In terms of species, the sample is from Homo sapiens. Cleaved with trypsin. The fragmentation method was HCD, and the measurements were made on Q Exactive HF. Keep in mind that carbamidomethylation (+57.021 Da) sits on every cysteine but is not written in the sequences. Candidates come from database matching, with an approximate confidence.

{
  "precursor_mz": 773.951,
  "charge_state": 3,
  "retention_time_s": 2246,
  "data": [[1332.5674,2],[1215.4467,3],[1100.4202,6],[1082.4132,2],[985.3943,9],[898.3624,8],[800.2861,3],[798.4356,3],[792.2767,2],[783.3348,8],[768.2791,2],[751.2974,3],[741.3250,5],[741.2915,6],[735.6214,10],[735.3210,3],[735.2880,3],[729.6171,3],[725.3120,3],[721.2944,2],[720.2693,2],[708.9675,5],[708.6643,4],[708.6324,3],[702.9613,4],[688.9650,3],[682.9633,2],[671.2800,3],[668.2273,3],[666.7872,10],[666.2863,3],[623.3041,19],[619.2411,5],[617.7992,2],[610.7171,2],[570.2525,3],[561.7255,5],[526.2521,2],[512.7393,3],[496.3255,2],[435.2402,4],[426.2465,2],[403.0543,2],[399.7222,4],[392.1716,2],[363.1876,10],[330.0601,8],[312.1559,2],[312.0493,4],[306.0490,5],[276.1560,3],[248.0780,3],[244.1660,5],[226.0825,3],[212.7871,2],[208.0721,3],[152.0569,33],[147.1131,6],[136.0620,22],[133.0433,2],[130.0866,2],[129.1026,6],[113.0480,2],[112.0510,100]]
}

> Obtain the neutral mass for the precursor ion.
Neutral mass = 3 × (m/z − 1.00728) = 2318.831 Da.

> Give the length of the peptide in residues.
Its length is 19 residues.

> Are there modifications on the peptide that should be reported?
Yes. To report: phosphorylation on S4 and phosphorylation on S7.

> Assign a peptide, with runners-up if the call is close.
1. KKGS[+79.9663]LDS[+79.9663]DNDDSDCPYSEK [almost certain, 99%]

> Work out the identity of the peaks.
129.1026 -> b2^2 | 130.0866 -> y1-NH3 | 133.0433 -> immonium C(cam) | 147.1131 -> y1 | 276.1560 -> y2 | 312.1559 -> y5^2 | 363.1876 -> y3 | 392.1716 -> y6^2 | 496.3255 -> b5-H3PO4 | 526.2521 -> y4 | 561.7255 -> b10-H3PO4^2 | 610.7171 -> b10^2 | 619.2411 -> b11-H3PO4^2 | 623.3041 -> y5 | 668.2273 -> b11^2 | 720.2693 -> b13-H3PO4^2 | 741.2915 -> prec-H3PO4^3 | 768.2791 -> prec-NH3^3 | 783.3348 -> y6 | 800.2861 -> b14-H3PO4^2 | 898.3624 -> y7 | 985.3943 -> y8 | 1082.4132 -> y9-H2O | 1100.4202 -> y9 | 1215.4467 -> y10

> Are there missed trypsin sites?
Missed after K1 and K2; count 2.

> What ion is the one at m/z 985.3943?
The peak at m/z 985.3943 is the ion y8, which here means the last 8 residues (SDCPYSEK), charge 1+.

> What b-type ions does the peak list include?
b2, b10 and b11.

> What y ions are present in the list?
y1, y2, y3, y4, y5, y6, y7, y8, y9 and y10.